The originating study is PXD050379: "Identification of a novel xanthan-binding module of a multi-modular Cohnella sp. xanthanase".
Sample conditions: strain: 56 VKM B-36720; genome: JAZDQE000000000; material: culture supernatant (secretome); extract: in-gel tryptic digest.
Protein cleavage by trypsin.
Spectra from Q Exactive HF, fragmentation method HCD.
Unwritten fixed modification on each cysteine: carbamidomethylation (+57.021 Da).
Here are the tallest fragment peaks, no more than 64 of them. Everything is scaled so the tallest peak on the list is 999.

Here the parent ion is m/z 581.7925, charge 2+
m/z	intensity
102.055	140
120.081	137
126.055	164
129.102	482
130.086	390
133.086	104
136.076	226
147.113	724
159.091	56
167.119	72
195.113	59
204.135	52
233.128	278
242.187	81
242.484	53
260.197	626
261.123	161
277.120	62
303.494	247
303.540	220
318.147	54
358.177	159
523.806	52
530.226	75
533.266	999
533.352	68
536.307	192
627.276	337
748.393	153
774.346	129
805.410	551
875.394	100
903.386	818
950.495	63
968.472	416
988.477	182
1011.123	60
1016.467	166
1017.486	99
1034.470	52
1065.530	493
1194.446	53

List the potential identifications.
PPYGPDFELK (prob. 0.99)

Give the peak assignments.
{"y1": 147.113, "y2": 260.197, "y4": 536.307, "y6": 748.393, "y7": 805.410, "y8": 968.472, "y9": 1065.530, "y9²⁺": 533.266, "b2": 195.113, "b3": 358.177, "b6": 627.276, "b7": 774.346, "b8": 903.386, "b9": 1016.467, "y1-H2O": 129.102, "y1-NH3": 130.086, "y2-H2O": 242.187, "a2": 167.119, "a8": 875.394, "a9": 988.477, "internal PY-CO": 233.128, "internal PY": 261.123, "internal FE": 277.120, "internal PYG": 318.147, "internal PYGPD": 530.226, "Imm-E": 102.055, "Imm-F": 120.081, "Imm-Y": 136.076}

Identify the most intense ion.
m/z 533.266 is labelled y9²⁺, which refers to the last 9 residues (PYGPDFELK), charge 2+.